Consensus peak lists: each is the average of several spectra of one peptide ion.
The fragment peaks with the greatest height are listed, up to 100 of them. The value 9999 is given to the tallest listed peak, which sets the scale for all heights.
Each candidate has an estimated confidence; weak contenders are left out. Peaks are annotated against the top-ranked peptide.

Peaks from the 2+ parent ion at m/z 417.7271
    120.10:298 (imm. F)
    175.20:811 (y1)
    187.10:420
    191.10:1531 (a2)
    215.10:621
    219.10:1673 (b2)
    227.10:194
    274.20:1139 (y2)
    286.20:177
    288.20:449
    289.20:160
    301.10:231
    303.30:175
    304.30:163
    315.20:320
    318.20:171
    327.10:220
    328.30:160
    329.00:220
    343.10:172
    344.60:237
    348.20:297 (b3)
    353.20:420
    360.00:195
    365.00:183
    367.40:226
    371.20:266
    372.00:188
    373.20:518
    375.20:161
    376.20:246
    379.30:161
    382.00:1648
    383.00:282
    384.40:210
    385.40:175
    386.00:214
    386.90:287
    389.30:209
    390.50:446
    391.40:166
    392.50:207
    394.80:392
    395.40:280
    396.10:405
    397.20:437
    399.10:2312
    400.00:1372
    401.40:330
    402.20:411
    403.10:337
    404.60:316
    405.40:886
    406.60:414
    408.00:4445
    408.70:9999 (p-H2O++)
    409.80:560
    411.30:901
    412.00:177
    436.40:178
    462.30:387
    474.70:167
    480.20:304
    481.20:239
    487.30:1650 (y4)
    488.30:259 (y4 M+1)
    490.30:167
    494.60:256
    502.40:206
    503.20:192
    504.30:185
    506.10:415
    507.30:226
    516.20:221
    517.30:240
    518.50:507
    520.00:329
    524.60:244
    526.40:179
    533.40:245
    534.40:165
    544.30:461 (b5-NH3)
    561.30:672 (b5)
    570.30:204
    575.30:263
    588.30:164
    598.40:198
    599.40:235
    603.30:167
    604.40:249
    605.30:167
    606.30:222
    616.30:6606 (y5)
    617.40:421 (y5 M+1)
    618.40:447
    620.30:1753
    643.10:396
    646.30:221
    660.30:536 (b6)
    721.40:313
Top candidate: AFENVVR [very high]
PTMs: none
Molecular formula: C37H59N11O11
Explained intensity: 43%
Stretches of unproven order: A1-F2, N4-V5

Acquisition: Sample: Schizosaccharomyces pombe. Spectra were acquired by CID fragmentation. Fragment m/z values are accurate only to about 0.5.